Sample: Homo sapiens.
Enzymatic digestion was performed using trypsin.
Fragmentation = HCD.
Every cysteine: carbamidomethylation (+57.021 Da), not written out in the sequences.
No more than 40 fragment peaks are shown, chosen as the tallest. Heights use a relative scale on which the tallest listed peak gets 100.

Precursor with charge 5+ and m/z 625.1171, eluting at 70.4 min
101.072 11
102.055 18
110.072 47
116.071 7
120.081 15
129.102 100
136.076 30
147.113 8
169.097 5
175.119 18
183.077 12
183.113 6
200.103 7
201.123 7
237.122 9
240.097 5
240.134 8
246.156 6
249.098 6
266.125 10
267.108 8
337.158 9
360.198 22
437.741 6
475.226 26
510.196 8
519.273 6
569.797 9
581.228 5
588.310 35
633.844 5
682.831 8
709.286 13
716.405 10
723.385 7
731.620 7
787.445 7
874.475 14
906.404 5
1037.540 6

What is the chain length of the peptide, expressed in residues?
It has 26 residues.

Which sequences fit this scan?
AQHEDQVEQYKKELEKTYSAKLDNAR (99%)

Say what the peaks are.
| m/z | ion |
|---|---|
| 101.07 | immonium Q |
| 102.06 | immonium E |
| 110.07 | immonium H |
| 136.08 | immonium Y |
| 175.12 | y1 |
| 183.08 | b2-NH3 |
| 200.10 | b2 |
| 246.16 | y2 |
| 249.10 | int HE-H2O |
| 266.13 | int QH |
| 267.11 | int HE |
| 360.20 | y3 |
| 437.74 | y8²⁺ |
| 475.23 | y4 |
| 510.20 | int QHED |
| 519.27 | y9²⁺ |
| 569.80 | y10²⁺ |
| 581.23 | b5 |
| 588.31 | y5 |
| 633.84 | y11²⁺ |
| 709.29 | b6 |
| 716.41 | y6 |
| 787.45 | y7 |
| 874.48 | y8 |
| 1037.54 | y9 |

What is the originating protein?
Prelamin-A/C (LMNA, P02545), residues 250 to 275.

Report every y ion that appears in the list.
y1, y2, y3, y4, y5, y6, y7, y8, y9, y10 and y11.